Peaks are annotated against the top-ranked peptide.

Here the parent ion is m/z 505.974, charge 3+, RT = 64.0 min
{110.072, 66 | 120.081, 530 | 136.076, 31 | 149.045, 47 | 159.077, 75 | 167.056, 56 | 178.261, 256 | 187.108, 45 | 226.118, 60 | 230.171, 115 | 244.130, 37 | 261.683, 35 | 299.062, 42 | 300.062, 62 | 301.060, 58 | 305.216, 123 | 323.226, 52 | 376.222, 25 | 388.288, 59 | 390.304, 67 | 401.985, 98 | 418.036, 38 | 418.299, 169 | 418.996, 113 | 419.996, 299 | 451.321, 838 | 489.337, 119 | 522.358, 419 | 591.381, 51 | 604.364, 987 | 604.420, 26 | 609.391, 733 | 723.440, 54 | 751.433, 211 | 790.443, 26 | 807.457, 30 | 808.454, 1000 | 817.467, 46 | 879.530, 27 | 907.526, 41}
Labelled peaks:
ion	m/z
y(1) +K(+304.21)	451.32
y(2) +A	522.36
y(2) 2+	261.68
y(3) +S	609.39
b(1) +(+304.21)-L	418.30
b(2) +A	489.34
b(3) +D	604.36
b(4) +F	751.43
b(5) +G	808.45
b(6) +V	907.53
y(3)-H2O	591.38
b(5)-H2O	790.44
a(1)	390.30
a(4)	723.44
a(6)	879.53
internal SA	159.08
internal VS	187.11
internal GVS-H2O	226.12
internal GVS	244.13
imm F	120.08
cleaved tag	305.22
Peptide candidates: {"(+304.21)-LADFGVSAK(+304.21)": 0.99}
Formula: C57[13C]14H116N12[15N]4O19
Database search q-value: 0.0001
Measured neutral mass: 1514.900 Da
Stretches of unproven order: none

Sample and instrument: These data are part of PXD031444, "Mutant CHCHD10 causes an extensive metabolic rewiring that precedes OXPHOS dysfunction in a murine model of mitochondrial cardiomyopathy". Sampled organism(s): Mus musculus. The study asks how mutant CHCHD10 drives metabolic rewiring and the mitochondrial integrated stress response in the heart before bioenergetic failure. Heart tissue from CHCHD10 knock-in mutant mice and wild-type controls was profiled by proteomics. Recorded for this sample: material: heart. Proteins were digested with trypsin. Setup: Orbitrap Fusion Lumos, HCD.